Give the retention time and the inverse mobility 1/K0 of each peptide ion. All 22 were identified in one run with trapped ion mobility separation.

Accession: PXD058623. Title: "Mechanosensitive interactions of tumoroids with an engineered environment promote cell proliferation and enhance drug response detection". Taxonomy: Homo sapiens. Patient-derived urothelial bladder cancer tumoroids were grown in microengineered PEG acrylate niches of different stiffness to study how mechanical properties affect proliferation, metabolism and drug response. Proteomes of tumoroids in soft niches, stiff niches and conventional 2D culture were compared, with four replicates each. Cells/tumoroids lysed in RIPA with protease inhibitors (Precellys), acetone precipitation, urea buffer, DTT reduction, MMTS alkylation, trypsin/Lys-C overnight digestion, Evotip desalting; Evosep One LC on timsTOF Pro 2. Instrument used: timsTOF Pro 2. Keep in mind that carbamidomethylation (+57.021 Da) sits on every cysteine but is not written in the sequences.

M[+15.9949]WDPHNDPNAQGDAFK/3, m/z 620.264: 16.2 min, 1/K0 0.829
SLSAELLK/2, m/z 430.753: 13.2 min, 1/K0 0.787
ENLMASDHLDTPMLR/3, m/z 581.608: 28.9 min, 1/K0 0.835
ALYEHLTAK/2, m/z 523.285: 13.6 min, 1/K0 0.834
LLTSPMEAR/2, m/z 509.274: 20.4 min, 1/K0 0.822
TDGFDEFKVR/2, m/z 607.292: 22.4 min, 1/K0 0.898
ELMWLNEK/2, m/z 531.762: 31.1 min, 1/K0 0.829
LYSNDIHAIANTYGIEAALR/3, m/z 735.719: 34.5 min, 1/K0 1.002
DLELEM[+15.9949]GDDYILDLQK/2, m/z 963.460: 37.7 min, 1/K0 1.130
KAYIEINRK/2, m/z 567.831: 8.6 min, 1/K0 0.863
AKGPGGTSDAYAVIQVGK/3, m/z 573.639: 20.7 min, 1/K0 0.789
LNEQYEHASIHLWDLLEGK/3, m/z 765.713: 37.6 min, 1/K0 0.923
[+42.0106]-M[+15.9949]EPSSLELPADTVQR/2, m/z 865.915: 31.1 min, 1/K0 1.052
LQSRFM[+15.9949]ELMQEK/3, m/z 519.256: 21.8 min, 1/K0 0.803
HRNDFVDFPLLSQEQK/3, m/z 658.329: 30.7 min, 1/K0 0.934
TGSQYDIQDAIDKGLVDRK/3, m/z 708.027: 28.3 min, 1/K0 0.919
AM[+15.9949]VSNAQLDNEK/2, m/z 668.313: 9.0 min, 1/K0 0.919
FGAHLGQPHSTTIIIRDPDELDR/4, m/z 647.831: 24.5 min, 1/K0 0.932
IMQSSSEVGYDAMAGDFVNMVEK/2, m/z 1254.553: 39.3 min, 1/K0 1.240
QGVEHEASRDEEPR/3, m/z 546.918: 5.7 min, 1/K0 0.796
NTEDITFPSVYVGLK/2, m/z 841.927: 36.6 min, 1/K0 1.065
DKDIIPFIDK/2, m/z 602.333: 31.6 min, 1/K0 0.887